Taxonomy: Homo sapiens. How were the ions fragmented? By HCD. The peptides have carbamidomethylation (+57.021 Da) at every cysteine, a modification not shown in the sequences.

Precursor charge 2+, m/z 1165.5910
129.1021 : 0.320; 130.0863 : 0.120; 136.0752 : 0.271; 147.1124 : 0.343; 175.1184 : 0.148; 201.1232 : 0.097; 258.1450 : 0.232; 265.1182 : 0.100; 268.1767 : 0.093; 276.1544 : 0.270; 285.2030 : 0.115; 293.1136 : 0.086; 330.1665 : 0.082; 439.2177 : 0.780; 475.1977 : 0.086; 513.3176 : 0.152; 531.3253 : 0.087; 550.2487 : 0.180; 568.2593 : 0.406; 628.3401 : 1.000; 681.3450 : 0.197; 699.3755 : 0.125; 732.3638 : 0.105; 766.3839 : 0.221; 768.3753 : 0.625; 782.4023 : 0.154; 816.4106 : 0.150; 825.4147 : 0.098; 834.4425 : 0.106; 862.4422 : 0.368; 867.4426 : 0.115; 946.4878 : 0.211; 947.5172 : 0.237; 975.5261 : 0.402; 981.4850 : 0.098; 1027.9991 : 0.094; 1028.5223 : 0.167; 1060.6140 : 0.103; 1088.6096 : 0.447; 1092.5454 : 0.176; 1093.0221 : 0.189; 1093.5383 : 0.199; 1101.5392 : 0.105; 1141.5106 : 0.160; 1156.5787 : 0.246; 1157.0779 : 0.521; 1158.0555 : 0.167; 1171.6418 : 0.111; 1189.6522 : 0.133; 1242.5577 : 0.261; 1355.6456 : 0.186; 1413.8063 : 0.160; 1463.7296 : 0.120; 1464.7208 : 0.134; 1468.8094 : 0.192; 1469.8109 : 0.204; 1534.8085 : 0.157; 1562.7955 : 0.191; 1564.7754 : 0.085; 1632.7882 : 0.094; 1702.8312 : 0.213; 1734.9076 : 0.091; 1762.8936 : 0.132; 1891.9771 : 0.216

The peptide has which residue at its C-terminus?
K = lysine.

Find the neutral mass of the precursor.
Taking the proton mass 1.00728 off the m/z and then multiplying by 2 gives 2329.167 Da.

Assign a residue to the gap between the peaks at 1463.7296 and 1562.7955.
Observed 99.0659, residue mass 99.0684, matched to valine (V).

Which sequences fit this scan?
KRVEDAYILTCNVSLEYEK
Reliability: 0.99
Runners-up: none

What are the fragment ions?
129.1021 (y1-18), 130.0863 (y1-17), 136.0752 (Imm-Y), 147.1124 (y1), 201.1232 (internal-SL), 258.1450 (y2-18), 265.1182 (internal-EY-28), 268.1767 (b2-17), 276.1544 (y2), 285.2030 (b2), 293.1136 (internal-EY), 330.1665 (internal-SLE), 439.2177 (y3), 475.1977 (internal-TCNV), 513.3176 (b4), 550.2487 (y4-18), 568.2593 (y4), 628.3401 (b5), 681.3450 (y5), 699.3755 (b6), 732.3638 (b12(2+)), 768.3753 (y6), 816.4106 (y13(2+)), 825.4147 (b14(2+)), 834.4425 (a7), 862.4422 (b7), 867.4426 (y7), 946.4878 (b16(2+)), 975.5261 (b8), 981.4850 (y8), 1027.9991 (b17(2+)), 1060.6140 (a9), 1088.6096 (b9), 1092.5454 (b18(2+)), 1093.0221 (y18-17(2+)), 1101.5392 (y18(2+)), 1141.5106 (y9), 1156.5787 (precursor-18(2+)), 1157.0779 (precursor-17(2+)), 1171.6418 (b10-18), 1189.6522 (b10), 1242.5577 (y10), 1355.6456 (y11), 1463.7296 (b12), 1464.7208 (b12 13C), 1534.8085 (a13), 1562.7955 (b13), 1632.7882 (b14-17), 1702.8312 (y14), 1734.9076 (a15), 1762.8936 (b15)

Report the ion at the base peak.
m/z: 628.3401 | Ion: b5 | Description: the first 5 residues (KRVED), charge 1+

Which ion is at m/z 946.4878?
The peak at m/z 946.4878 is b16(2+): the first 16 residues (KRVEDAYILTCNVSLE), charge 2+.

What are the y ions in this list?
y1, y2, y3, y4, y5, y6, y7, y8, y9, y10, y11, y13, y14 and y18.

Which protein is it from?
T-complex protein 1 subunit zeta (CCT6A, P40227), residues 223 to 241.